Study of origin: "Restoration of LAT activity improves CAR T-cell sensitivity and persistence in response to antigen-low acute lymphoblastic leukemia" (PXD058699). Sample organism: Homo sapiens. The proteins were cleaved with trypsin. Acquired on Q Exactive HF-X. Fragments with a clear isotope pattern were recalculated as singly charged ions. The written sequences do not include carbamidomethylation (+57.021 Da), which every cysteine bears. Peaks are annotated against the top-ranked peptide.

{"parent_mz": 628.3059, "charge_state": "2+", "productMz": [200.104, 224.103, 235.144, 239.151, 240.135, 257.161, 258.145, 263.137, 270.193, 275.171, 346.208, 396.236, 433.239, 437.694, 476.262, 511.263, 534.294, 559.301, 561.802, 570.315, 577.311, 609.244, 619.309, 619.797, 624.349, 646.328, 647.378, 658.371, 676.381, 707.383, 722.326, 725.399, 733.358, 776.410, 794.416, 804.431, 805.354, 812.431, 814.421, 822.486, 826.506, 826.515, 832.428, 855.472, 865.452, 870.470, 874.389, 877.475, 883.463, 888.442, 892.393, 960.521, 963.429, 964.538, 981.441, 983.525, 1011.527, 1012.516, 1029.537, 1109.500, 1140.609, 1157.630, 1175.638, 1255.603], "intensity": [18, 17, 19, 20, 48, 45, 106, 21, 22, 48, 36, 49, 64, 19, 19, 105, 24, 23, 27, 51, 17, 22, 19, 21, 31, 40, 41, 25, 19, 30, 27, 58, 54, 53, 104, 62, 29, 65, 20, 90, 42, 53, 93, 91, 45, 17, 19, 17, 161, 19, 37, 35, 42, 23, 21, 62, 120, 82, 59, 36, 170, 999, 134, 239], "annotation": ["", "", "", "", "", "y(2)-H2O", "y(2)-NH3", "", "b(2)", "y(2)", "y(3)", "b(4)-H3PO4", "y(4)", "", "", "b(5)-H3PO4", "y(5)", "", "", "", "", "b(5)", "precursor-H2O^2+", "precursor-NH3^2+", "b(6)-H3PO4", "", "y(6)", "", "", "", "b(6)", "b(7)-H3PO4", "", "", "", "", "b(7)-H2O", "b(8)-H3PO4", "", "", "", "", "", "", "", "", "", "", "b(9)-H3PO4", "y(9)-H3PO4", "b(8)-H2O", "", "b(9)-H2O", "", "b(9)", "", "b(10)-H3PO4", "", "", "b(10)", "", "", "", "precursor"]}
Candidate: RLGS[+79.9663]DLTSAQK, probability 99%
Molecular formula: C48H87N16O21P | Calculated mass: 1254.5969 Da | Error: +0.3 ppm | Share of listed intensity explained: 35% | Cleavages seen: 7 of 10 | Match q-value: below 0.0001 | From protein: Golgin subfamily A member 3 (GOLGA3, Q08378) | Position in protein: 980-990 | Taxon: Homo sapiens | Neutral mass: 1254.597 Da